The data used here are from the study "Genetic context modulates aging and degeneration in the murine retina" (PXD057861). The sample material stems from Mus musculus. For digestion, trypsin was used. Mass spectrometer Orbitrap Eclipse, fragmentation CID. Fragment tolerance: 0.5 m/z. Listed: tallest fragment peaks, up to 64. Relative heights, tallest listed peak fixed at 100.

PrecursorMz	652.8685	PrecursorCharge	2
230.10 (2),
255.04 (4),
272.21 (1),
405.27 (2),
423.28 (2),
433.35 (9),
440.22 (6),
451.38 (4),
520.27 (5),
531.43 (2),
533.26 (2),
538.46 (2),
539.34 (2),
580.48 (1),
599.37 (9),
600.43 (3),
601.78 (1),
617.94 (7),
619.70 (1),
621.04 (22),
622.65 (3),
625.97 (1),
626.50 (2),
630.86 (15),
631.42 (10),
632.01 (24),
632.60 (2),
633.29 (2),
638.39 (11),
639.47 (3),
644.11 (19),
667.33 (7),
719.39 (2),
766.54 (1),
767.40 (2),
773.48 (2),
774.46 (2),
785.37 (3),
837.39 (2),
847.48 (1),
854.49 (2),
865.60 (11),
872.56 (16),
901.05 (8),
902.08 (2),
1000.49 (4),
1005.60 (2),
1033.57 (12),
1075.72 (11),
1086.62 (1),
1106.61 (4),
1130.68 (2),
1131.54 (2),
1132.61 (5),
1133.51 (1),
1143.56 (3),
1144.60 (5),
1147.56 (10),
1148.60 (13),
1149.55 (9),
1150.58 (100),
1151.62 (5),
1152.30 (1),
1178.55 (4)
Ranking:
1. [+304.2071]-QSFPTPAPR: 99%
Formula: C53[13C]7H94N14[15N]2O16 | Calculated mass: 1303.7209 Da | Mass error: +1.2 ppm | Share of listed intensity explained: 26% | Taxon: Mus musculus | Precursor neutral mass: 1303.722 Da | Peptide ends: one end was not made by the enzyme
Labelled peaks:
y2-17	255.04
a1	405.27
b1	433.35
y4	440.22
b2	520.27
y6	638.39
prec-18^2+	644.11
b3	667.33
y7-18	767.40
y7	785.37
b5	865.60
y8	872.56
a7	1005.60
b7	1033.57